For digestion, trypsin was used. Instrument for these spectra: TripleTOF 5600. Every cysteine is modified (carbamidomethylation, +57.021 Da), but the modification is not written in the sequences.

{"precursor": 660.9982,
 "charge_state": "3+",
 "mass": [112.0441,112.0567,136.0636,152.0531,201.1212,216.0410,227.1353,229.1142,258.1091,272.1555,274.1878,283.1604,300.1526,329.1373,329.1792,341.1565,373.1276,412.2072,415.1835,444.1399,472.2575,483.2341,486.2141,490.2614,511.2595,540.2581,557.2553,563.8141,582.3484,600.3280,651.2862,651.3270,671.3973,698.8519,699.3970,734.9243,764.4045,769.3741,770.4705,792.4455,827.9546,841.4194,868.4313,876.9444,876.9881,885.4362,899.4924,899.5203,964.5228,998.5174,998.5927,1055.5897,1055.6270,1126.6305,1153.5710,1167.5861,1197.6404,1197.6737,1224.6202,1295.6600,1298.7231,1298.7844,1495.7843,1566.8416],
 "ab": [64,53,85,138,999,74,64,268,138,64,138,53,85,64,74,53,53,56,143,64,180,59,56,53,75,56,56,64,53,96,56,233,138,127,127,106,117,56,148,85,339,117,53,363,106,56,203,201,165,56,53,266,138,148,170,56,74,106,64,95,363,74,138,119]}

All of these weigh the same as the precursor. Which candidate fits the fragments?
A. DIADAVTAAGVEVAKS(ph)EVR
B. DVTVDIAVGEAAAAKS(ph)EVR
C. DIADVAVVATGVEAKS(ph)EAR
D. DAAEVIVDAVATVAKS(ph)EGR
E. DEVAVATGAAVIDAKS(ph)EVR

Selected: A, DIADAVTAAGVEVAKS(ph)EVR.

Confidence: 0.99
Identified fragments:
a2 201.1212
b2 229.1142
internal ADA 258.1091
a3 272.1555
y2 274.1878
b3 300.1526
y5-NH3++ 341.1565
b4 415.1835
y4-H3PO4 472.2575
b5 486.2141
y9-NH3++ 540.2581
y11-H3PO4++ 563.8141
y6-H3PO4 671.3973
y13++ 698.8519
y14-H3PO4++ 699.3970
y15-H3PO4++ 734.9243
y6 769.3741
y7-H3PO4 770.4705
y17-H3PO4++ 827.9546
y16++ 841.4194
y7 868.4313
y17++ 876.9444
b10 885.4362
y8-H3PO4 899.4924
y10-H3PO4 1055.5897
y11-H3PO4 1126.6305
y10 1153.5710
y12-H3PO4 1197.6737
y11 1224.6202
y12 1295.6600
y13-H3PO4 1298.7231
y14 1495.7843